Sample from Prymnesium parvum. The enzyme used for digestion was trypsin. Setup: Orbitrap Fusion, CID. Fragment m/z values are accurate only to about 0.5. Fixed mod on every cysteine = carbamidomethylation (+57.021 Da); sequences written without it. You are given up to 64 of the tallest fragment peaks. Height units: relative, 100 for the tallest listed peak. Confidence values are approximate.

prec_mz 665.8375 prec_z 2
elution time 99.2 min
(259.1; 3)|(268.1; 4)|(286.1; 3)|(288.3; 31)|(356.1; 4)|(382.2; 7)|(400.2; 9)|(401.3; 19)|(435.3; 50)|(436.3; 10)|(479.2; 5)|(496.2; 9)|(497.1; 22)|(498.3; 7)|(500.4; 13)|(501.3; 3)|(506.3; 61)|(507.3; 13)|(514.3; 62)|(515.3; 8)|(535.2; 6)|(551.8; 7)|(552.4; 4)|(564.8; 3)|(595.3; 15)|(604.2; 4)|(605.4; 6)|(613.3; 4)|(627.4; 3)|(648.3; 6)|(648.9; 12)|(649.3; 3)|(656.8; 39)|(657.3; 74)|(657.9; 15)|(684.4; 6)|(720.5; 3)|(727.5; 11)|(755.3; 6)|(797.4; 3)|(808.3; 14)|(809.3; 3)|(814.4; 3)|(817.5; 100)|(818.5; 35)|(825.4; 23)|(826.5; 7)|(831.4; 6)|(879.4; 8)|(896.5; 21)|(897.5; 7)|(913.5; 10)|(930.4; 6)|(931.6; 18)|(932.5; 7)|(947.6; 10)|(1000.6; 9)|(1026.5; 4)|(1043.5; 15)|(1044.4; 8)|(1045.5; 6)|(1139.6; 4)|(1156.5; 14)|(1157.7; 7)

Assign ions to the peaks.
288.3 (y2) | 435.3 (y3) | 506.3 (y4) | 605.4 (y5) | 720.5 (y6) | 817.5 (y7) | 931.6 (y8) | 551.8 (y10²⁺) | 595.3 (y11²⁺) | 286.1 (b3) | 400.2 (b4) | 514.3 (b5) | 825.4 (b8) | 896.5 (b9) | 1043.5 (b10) | 1156.5 (b11) | 913.5 (y8-H2O) | 268.1 (b3-H2O) | 382.2 (b4-H2O) | 496.2 (b5-H2O) | 497.1 (b5-NH3) | 808.3 (b8-NH3) | 879.4 (b9-NH3) | 1026.5 (b10-NH3) | 1139.6 (b11-NH3) | 797.4 (a8) | 656.8 (p-H2O²⁺) | 436.3 (y3 isotope) | 498.3 (b5-NH3 isotope) | 507.3 (y4 isotope) | 515.3 (b5 isotope) | 809.3 (b8-NH3 isotope) | 818.5 (y7 isotope) | 826.5 (b8 isotope) | 897.5 (b9 isotope) | 932.5 (y8 isotope) | 1044.4 (b10 isotope) | 1157.7 (b11 isotope)

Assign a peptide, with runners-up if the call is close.
[Formyl]-ISGNNPDVAFLR
Reliability: 0.85

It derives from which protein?
Light harvesting protein (AB1Y20_008348, A0AB34IR02), residues 93 to 104.

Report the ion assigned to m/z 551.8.
m/z 551.8 is y10²⁺: the last 10 residues (GNNPDVAFLR), charge 2+.

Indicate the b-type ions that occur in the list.
b3, b4, b5, b8, b9, b10 and b11.